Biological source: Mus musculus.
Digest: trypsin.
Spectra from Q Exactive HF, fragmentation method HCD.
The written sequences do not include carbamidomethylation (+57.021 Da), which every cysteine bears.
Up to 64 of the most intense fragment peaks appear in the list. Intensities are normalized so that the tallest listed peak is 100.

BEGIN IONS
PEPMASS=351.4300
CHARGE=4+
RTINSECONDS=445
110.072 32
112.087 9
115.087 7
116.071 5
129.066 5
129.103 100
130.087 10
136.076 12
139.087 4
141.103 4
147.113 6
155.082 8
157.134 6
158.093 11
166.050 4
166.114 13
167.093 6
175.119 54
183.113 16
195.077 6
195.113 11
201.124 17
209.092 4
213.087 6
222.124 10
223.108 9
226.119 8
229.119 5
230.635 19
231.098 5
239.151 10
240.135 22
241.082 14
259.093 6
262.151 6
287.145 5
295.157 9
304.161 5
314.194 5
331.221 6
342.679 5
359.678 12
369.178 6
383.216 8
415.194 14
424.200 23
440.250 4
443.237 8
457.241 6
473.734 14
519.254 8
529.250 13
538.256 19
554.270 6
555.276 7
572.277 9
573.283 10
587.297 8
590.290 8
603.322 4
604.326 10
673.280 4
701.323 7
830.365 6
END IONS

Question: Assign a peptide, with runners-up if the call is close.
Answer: AQKEVEEEERR
Estimated confidence: very strong, 99%
Runners-up: nothing close

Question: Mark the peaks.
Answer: 175.119 y1, 331.221 y2, 166.114 y2²⁺, 230.635 y3²⁺, 295.157 y4²⁺, 359.678 y5²⁺, 424.200 y6²⁺, 473.734 y7²⁺, 538.256 y8²⁺, 457.241 b4, 158.093 y1-NH3, 314.194 y2-NH3, 443.237 y3-NH3, 222.124 y3-NH3²⁺, 572.277 y4-NH3, 701.323 y5-NH3, 830.365 y6-NH3, 415.194 y6-H2O²⁺, 529.250 y8-H2O²⁺, 112.087 imm R-NH3

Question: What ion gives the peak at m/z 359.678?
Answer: At m/z 359.678 the ion is y5²⁺, which denotes the last 5 residues (EEERR), charge 2+.

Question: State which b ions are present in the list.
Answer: b4.

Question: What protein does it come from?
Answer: LIM and calponin homology domains-containing protein 1 (Limch1, Q3UH68), residues 806 to 816.